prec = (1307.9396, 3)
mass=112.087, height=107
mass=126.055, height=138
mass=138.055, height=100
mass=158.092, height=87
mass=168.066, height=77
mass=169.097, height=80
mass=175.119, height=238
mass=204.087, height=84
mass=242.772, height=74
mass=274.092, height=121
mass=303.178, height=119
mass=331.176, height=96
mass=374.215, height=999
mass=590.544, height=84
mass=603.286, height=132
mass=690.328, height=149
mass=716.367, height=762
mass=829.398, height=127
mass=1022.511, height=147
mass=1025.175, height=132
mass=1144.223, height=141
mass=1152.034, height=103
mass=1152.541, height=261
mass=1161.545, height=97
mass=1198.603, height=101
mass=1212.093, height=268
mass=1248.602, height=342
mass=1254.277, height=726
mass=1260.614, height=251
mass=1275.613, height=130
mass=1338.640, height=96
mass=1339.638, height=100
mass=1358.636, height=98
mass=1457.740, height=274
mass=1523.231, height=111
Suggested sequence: (itraq4)-ADLMDRLQAALDNEAGGRPAM(ox)EPGNGS(ph)LDLGGDAAGR
Posterior probability: 0.90
Elemental formula: C153[13C]3H258N50[15N]O61PS2
Theoretical neutral mass: 3920.7904 Da
Intensity explained: 48%
Organism: Mus musculus
Neutral mass: 3920.797 Da
Stretches of unproven order: A1-D2, L3-D5, R6-D12, N13-D29, G31-D33, A35-G36
Identified fragments: immonium R-NH3 at 112.09, y1-NH3 at 158.09, PA internal at 169.10, y1 at 175.12, y3 at 303.18, b2 at 331.18, y4 at 374.22, y7 at 603.29, b5 at 690.33, y8 at 716.37, b6-NH3 at 829.40, y15-H3PO4 at 1338.64, y15-H3PO4 isotope at 1339.64, b12 at 1457.74

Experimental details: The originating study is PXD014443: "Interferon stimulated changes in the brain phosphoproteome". Organism of origin: Mus musculus. Experimental condition: material: primary astrocytes; extract: singly phosphorylated peptides; fraction: 2. Digestion enzyme: trypsin. Recorded on Q Exactive.